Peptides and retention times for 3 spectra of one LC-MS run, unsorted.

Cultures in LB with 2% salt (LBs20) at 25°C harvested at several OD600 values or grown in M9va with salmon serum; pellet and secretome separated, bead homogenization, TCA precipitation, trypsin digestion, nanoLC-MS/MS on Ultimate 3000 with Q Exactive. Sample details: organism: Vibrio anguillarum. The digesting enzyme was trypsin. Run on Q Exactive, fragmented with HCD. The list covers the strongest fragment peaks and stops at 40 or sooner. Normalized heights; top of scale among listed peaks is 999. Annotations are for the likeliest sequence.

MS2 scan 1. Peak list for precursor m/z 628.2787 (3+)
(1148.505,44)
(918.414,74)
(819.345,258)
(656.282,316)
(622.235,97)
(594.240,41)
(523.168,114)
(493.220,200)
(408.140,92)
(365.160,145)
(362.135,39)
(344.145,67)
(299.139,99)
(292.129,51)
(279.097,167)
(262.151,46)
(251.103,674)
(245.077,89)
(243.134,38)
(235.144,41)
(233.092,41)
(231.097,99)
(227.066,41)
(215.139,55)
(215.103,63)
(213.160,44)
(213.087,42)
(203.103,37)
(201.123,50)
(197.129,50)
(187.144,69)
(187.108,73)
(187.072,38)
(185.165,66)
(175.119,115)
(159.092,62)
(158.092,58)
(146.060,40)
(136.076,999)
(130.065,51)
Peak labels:
y1	175.12
y2	262.15
y3	365.16
y4	493.22
y5	656.28
y6	819.35
y7	918.41
y9	1148.51
b2	279.10
b3	408.14
b4	523.17
b5	622.24
y1-NH3	158.09
a2	251.10
a5	594.24
internal-VI-CO	185.17
internal-DV-CO	187.11
internal-IT-CO	187.14
internal-IT-H2O	197.13
internal-TE-CO	203.10
internal-TE-H2O	213.09
internal-VI	213.16
internal-DV	215.10
internal-IT	215.14
internal-ED-H2O	227.07
internal-TE	231.10
internal-ED	245.08
internal-YQ	292.13
internal-EDV	344.15
imm Y	136.08
Putative peptide: DYEDVITEVYYQCSR
Certainty: almost certain, 99%
tR = 57.1 min

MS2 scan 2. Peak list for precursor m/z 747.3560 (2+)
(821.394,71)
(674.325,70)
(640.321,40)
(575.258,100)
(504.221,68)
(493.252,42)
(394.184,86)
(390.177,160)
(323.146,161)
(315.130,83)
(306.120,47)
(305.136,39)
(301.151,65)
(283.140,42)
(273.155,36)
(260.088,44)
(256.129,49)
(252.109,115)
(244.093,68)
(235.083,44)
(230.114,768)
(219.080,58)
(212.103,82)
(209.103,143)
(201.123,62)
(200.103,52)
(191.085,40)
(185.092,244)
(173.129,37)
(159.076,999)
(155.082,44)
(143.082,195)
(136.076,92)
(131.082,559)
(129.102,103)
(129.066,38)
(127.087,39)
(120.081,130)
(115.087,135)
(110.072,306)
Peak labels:
y3	390.18
y4	504.22
y5	575.26
y6	674.33
y7	821.39
b2	159.08
b3	230.11
b4	301.15
b3-H2O	212.10
b4-H2O	283.14
a2	131.08
a4	273.16
internal-AA-CO	115.09
internal-AG	129.07
internal-AA	143.08
internal-SL-CO	173.13
internal-AAG	200.10
internal-SL	201.12
internal-HA	209.10
internal-AGD	244.09
internal-NH	252.11
internal-GDS	260.09
internal-AAGD	315.13
internal-ANH	323.15
internal-ANHA	394.18
imm H	110.07
imm F	120.08
imm Y	136.08
Putative peptide: SAAAGDSLFVANHAY
Certainty: almost certain, 99%
tR = 25.2 min

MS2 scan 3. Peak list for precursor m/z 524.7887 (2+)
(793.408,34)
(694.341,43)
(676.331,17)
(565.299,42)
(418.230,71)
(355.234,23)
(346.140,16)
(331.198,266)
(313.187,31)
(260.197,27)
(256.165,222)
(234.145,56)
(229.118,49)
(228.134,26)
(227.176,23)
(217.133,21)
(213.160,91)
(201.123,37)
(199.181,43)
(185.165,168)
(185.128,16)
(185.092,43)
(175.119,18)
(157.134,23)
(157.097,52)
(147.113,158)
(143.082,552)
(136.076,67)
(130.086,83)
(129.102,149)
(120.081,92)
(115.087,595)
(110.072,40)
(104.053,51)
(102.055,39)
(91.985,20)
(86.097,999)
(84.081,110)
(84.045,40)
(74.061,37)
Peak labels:
y1	147.11
y2	234.15
y3	331.20
y4	418.23
y5	565.30
y6	694.34
y7	793.41
b1	143.08
b2	256.17
b3	355.23
y1-H2O	129.10
y1-NH3	130.09
y3-H2O	313.19
y6-H2O	676.33
a1	115.09
internal-SP-CO	157.10
internal-SP	185.09
internal-LV-CO	185.17
internal-VE-CO	201.12
internal-LV	213.16
internal-VE	229.12
imm E-H2O	84.05
imm K-NH3	84.08
imm L/I	86.10
imm E	102.06
imm F	120.08
Putative peptide: [Carbamyl]-VLVEFSPSK
Certainty: highly likely, 90%
tR = 46.0 min